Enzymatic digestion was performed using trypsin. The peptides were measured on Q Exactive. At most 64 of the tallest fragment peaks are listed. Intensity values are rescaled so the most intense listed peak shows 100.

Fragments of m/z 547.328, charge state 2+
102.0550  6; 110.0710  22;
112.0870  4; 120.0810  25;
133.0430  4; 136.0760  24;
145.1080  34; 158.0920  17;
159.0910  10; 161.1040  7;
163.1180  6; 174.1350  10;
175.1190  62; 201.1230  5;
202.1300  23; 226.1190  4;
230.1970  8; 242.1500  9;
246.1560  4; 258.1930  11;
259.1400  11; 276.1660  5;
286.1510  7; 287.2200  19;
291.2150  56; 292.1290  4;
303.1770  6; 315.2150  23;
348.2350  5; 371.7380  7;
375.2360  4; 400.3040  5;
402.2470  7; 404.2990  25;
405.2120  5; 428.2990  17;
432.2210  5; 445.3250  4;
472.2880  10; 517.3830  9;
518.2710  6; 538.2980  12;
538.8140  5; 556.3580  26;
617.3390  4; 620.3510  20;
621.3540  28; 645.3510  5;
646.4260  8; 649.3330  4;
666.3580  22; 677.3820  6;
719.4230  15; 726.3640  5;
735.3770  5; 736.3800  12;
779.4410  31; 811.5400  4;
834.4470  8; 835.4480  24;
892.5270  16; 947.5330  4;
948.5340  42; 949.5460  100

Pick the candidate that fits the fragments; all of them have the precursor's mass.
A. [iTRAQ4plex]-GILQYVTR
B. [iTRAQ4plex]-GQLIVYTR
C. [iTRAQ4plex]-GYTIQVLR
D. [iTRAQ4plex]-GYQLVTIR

A, which is [iTRAQ4plex]-GILQYVTR. b and y ions matched in the spectrum: 12 for A, 6 for B, 3 for C and 3 for D.

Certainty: 99%
Explained peaks: 112.0870 R-NH3 immonium | 136.0760 Y immonium | 145.1080 tag ion | 158.0920 y1-NH3 | 174.1350 a1 | 175.1190 y1 | 202.1300 b1 | 259.1400 y2-NH3 | 276.1660 y2 | 287.2200 a2 | 315.2150 b2 | 375.2360 y3 | 400.3040 a3 | 405.2120 internal LQY | 428.2990 b3 | 538.2980 y4 | 538.8140 parent-NH3²⁺ | 556.3580 b4 | 649.3330 y5-NH3 | 666.3580 y5 | 719.4230 b5 | 779.4410 y6 | 892.5270 y7